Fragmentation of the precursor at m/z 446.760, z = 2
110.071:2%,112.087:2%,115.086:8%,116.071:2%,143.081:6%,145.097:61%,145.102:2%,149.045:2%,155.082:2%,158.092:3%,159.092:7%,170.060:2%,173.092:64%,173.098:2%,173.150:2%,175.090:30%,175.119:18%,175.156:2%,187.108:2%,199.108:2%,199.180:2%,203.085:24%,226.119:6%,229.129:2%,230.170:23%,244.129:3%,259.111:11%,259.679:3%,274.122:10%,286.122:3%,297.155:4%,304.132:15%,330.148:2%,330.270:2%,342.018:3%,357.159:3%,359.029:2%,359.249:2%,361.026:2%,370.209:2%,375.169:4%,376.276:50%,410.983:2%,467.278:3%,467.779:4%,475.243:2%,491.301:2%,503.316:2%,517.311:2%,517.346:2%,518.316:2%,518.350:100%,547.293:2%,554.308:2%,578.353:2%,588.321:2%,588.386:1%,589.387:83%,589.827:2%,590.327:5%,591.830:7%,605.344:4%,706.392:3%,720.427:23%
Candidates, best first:
- TAMAAAK[TMT6plex] | 0.80
Annotation:
110.071:2% = ?,112.087:2% = ?,115.086:8% = internal AA-28,116.071:2% = ?,143.081:6% = internal AA,145.097:61% = a2,145.102:2% = ?,149.045:2% = ?,155.082:2% = b2-18,158.092:3% = ?,159.092:7% = ?,170.060:2% = ?,173.092:64% = b2,173.098:2% = ?,173.150:2% = ?,175.090:30% = internal AM-28,175.119:18% = ?,175.156:2% = ?,187.108:2% = ?,199.108:2% = ?,199.180:2% = ?,203.085:24% = internal AM,226.119:6% = ?,229.129:2% = ?,230.170:23% = tag ion,244.129:3% = ?,259.111:11% = ?,259.679:3% = ?,274.122:10% = internal AMA,286.122:3% = b3-18,297.155:4% = ?,304.132:15% = b3,330.148:2% = ?,330.270:2% = ?,342.018:3% = ?,357.159:3% = b4-18,359.029:2% = ?,359.249:2% = y1-17,361.026:2% = ?,370.209:2% = ?,375.169:4% = b4,376.276:50% = y1,410.983:2% = ?,467.278:3% = ?,467.779:4% = ?,475.243:2% = ?,491.301:2% = ?,503.316:2% = ?,517.311:2% = ?,517.346:2% = ?,518.316:2% = ?,518.350:100% = y3,547.293:2% = ?,554.308:2% = ?,578.353:2% = ?,588.321:2% = ?,588.386:1% = ?,589.387:83% = y4,589.827:2% = ?,590.327:5% = ?,591.830:7% = ?,605.344:4% = ?,706.392:3% = ?,720.427:23% = y5

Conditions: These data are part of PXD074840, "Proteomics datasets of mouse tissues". This sample is of Mus musculus origin. Tissue-resolved proteome and N-glycoproteome atlas of adult male and female C57BL/6N mice across many tissues. Each tissue was analysed as a TMT 11-plex set of five males and five females plus a pooled reference. Sample conditions: strain: C57BL/6N; sex: male and female mixed in TMT set. Protease for the digest: trypsin. The instrument was Orbitrap Exploris 240, and the fragmentation method was HCD.